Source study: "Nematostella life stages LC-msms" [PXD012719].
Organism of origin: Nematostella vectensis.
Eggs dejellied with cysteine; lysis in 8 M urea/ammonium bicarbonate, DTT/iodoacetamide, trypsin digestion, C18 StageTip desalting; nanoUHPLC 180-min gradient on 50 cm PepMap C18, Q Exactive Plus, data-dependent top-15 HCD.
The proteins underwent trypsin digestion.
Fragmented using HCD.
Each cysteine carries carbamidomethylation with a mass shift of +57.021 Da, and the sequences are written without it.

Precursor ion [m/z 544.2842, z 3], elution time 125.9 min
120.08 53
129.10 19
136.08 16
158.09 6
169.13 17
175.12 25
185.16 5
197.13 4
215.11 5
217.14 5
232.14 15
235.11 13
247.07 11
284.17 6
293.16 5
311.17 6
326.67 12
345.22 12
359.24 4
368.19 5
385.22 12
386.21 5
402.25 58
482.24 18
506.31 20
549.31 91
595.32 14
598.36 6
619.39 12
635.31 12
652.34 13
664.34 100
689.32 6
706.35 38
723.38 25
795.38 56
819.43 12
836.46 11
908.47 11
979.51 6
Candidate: NPVGNIGALMDFGLGR
Match probability: 0.99
Elemental formula: C71H115N21O21S
Calculated monoisotopic mass: 1629.8297 Da
Error: +0.6 ppm
Backbone bonds with an ion: 13 of 15
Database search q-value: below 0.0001
From protein: Very long-chain specific acyl-CoA dehydrogenase, mitochondrial (NEMVEDRAFT_v1g226991, A7SA87)
Organism: Nematostella vectensis
Measured neutral mass: 1629.831 Da
Order taken from the database: N1-V3
Peaks accounted for:
mz,ion
664.34,y6
549.31,y5
402.25,y4
795.38,y7
120.08,immonium F
706.35,b8-NH3
723.38,b8
175.12,y1
482.24,b5
169.13,internal PV-CO
232.14,y2
595.32,b6
652.34,b7
345.22,y3
819.43,b9-NH3
385.22,y4-NH3
635.31,b7-NH3
247.07,internal MD
836.46,b9
908.47,y8
311.17,b3
979.51,y9
158.09,y1-NH3
215.11,y2-NH3
293.16,b3-H2O
368.19,b4
197.13,internal PV